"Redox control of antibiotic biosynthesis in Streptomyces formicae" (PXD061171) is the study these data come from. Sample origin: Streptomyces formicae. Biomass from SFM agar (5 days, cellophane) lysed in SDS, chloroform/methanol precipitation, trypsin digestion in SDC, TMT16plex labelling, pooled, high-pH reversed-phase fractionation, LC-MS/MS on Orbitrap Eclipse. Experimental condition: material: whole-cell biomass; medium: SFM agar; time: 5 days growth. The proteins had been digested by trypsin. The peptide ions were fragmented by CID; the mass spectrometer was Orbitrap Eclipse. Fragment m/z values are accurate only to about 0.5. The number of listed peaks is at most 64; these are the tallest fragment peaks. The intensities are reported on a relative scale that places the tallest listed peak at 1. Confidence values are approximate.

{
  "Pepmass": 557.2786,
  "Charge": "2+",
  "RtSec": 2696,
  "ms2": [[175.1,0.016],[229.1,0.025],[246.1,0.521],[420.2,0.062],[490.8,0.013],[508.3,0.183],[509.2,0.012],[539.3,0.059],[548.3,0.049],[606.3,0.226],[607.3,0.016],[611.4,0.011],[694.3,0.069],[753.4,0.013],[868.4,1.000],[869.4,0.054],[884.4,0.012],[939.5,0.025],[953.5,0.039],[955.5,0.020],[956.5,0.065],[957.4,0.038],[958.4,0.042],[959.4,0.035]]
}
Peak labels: 868.4 (b5), 246.1 (y2), 606.3 (b3), 508.3 (y4), 694.3 (y6), 420.2 (b1), 869.4 (b5 isotope), 548.3 (p-H2O^2), 229.1 (y2-NH3), 939.5 (b6), 175.1 (y1), 607.3 (b3 isotope), 753.4 (b4), 509.2 (y4 isotope)
Assignment: [TMTpro]-DADFDAR, probability 0.99
Modified residues: a TMTpro tag on the N-terminus
Formula: C41[13C]7H73N11[15N]2O17
Calculated mass: 1112.5423 Da
Precursor mass error: +0.3 ppm
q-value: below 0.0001
Protein's organism: Streptomyces formicae
Measured neutral mass: 1112.543 Da